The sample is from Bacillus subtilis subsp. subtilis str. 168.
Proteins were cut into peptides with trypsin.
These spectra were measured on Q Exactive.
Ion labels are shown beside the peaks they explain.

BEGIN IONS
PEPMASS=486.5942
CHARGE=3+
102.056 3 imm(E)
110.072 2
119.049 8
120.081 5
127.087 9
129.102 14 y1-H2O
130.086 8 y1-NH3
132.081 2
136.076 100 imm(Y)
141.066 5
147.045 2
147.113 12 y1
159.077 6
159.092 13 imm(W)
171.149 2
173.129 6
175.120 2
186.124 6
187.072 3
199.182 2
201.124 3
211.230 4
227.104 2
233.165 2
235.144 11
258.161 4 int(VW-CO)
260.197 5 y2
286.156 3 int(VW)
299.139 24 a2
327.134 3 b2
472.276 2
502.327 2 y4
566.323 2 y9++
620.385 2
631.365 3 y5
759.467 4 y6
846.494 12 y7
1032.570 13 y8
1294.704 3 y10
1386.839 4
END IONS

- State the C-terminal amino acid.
  It is lysine (K).

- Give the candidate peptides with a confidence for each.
  YYVWSKEEILK
Match confidence: 0.99
Close rivals: none